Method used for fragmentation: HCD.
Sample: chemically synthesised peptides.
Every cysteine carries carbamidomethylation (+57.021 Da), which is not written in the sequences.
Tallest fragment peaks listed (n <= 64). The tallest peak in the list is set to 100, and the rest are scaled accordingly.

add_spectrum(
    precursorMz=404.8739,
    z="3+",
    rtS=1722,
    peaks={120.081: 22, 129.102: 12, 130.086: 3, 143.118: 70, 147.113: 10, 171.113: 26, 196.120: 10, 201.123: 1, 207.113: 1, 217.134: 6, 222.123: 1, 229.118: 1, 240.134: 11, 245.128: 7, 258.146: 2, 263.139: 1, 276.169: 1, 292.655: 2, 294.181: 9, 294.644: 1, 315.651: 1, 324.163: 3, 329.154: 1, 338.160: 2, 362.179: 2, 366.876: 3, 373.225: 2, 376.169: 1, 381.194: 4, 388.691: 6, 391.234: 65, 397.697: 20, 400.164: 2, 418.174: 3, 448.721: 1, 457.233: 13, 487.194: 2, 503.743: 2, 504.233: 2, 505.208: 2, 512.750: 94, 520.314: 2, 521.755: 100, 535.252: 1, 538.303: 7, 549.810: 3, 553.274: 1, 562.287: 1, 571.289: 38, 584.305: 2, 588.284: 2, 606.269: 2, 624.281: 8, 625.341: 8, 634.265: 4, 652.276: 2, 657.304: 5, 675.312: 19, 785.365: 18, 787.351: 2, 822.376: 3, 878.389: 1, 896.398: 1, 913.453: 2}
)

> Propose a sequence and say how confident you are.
{"AVEKCSFPFK": "firm, 99%"}

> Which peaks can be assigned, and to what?
521.755: y8^2 | 512.750: y8-H2O^2 | 143.118: a2 | 391.234: y3 | 571.289: y9^2 | 171.113: b2 | 120.081: imm. F | 675.312: b6 | 785.365: y6 | 457.233: y7^2 | 129.102: y1-H2O | 240.134: internal EK-H2O | 147.113: y1 | 196.120: y3^2 | 294.181: y2 | 245.128: internal FP | 538.303: y4 | 217.134: internal FP-CO | 657.304: b6-H2O | 381.194: y9^3 | 418.174: internal EKC | 822.376: b7 | 130.086: y1-NH3 | 338.160: b6^2 | 373.225: y3-H2O | 913.453: y7 | 505.208: internal EKCS | 400.164: internal EKC-H2O | 258.146: internal EK | 588.284: b5 | 201.123: internal VE-CO | 448.721: y7-NH3^2 | 329.154: b6-H2O^2 | 229.118: internal VE | 276.169: y2-H2O | 562.287: y9-H2O^2 | 294.644: b5^2